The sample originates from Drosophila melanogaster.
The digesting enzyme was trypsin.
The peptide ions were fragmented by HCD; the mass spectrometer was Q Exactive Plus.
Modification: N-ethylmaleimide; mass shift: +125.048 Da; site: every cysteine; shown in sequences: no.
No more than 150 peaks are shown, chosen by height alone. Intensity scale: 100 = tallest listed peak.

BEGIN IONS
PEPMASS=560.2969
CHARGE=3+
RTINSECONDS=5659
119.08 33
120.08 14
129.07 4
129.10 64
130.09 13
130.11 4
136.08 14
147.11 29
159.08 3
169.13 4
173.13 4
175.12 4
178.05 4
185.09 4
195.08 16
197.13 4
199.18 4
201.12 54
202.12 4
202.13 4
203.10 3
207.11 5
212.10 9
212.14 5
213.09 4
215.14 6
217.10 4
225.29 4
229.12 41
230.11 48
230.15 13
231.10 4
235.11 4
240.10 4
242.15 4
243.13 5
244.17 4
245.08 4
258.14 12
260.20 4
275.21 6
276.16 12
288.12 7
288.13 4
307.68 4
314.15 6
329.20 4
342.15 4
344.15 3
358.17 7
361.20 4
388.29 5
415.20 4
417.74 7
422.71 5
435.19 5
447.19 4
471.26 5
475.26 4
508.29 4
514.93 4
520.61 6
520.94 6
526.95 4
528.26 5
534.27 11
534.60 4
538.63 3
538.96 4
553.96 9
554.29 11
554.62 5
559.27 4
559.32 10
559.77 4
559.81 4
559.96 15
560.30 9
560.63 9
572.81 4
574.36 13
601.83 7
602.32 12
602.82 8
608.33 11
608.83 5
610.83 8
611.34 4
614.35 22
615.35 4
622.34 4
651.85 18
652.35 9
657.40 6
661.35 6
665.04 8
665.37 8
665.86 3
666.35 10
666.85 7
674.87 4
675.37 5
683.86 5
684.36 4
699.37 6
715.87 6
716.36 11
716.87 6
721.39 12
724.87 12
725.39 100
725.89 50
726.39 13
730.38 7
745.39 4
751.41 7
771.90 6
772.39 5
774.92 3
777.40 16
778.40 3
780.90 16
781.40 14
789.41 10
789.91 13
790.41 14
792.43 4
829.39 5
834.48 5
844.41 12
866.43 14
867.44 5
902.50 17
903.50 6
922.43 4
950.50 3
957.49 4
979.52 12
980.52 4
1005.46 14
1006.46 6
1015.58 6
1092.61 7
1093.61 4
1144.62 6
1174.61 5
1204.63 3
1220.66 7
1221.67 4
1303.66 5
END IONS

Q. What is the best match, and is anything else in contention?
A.
  TQFSAEIIQKQEEK - 0.90

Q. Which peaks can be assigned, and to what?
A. y1 = 147.11, y2 = 276.16, y3++ = 203.10, y5 = 661.35, y6 = 789.41, y7 = 902.50, y8 = 1015.58, y8++ = 508.29, y9 = 1144.62, y9++ = 572.81, y10++ = 608.33, y11++ = 651.85, y12++ = 725.39, b2 = 230.11, y1-H2O = 129.10, y1-NH3 = 130.09, y2-H2O = 258.14, y6-NH3 = 772.39, y13-NH3++ = 780.90, b2-H2O = 212.10, b2-NH3 = 213.09, b4-NH3 = 447.19, a2 = 202.12, precursor-H2O+++ = 554.29, precursor+++ = 560.30, SAE internal = 288.12, FSAE internal = 435.19, imm F = 120.08, y1-H2O iso1 = 130.11, precursor+++ iso1 = 560.63, y10++ iso1 = 608.83, y11++ iso1 = 652.35, y12++ iso1 = 725.89, y12++ iso2 = 726.39, y13-NH3++ iso1 = 781.40, y7 iso1 = 903.50

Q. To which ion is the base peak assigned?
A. m/z 725.39: y12++, the last 12 residues (FSAEIIQKQEEK), charge 2+.

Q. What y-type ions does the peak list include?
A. y1, y2, y3, y5, y6, y7, y8, y9, y10, y11 and y12.

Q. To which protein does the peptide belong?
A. GH16847p (Tbc1d8-9, Q9VP46), residues 419 to 432.

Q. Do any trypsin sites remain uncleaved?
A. Cleavage did not occur after K10; the total is 1.